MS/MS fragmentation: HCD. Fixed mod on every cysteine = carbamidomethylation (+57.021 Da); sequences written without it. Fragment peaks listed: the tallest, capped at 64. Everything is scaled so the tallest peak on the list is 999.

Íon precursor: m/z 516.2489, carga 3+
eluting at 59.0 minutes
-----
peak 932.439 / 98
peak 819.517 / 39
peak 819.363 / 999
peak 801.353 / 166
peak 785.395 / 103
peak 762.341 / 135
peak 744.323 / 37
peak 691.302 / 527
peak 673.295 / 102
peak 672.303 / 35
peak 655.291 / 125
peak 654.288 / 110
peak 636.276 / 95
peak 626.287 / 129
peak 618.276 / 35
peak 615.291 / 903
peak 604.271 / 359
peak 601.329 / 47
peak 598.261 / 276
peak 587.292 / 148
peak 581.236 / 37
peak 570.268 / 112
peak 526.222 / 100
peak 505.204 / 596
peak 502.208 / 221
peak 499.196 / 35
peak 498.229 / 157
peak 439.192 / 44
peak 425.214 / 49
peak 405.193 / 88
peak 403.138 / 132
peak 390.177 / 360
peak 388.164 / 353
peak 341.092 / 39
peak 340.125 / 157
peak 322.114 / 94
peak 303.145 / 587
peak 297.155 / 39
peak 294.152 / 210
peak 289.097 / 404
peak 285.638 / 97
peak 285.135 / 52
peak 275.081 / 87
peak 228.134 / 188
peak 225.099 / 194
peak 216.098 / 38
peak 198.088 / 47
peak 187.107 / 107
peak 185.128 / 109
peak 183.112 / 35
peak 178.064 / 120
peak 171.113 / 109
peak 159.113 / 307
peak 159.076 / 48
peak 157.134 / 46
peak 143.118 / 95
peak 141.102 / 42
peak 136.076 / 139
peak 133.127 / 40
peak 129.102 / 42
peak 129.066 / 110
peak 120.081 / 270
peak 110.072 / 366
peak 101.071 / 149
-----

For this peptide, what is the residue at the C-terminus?
F, that is, phenylalanine.

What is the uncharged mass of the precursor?
The expression (m/z − 1.00728) × 3 evaluates to 1545.725 Da.

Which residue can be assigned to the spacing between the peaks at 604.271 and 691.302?
Difference 87.031, in line with serine (S) (residue mass 87.032).

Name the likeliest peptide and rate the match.
LNCQVIGASVDSHF
Est. probability: 99%

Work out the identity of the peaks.
Imm-Q: 101.071
Imm-H: 110.072
Imm-F: 120.081
GA internal: 129.066
IG-CO internal: 143.118
AS internal: 159.076
SV-CO internal: 159.113
IG internal: 171.113
SV internal: 187.107
GAS-H2O internal: 198.088
GAS internal: 216.098
SH internal: 225.099
b2: 228.134
NC internal: 275.081
y2-H2O: 285.135
CQ internal: 289.097
y2: 303.145
DSH-H2O internal: 322.114
DSH internal: 340.125
b3: 388.164
y3: 390.177
NCQ internal: 403.138
VDSH internal: 439.192
b4-NH3: 499.196
NCQV internal: 502.208
y4: 505.204
b5-NH3: 598.261
y5: 604.271
b5: 615.291
y6-H2O: 673.295
y6: 691.302
y7: 762.341
b7: 785.395
y8-H2O: 801.353
y8: 819.363
y9: 932.439

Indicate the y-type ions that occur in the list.
y2, y3, y4, y5, y6, y7, y8 and y9.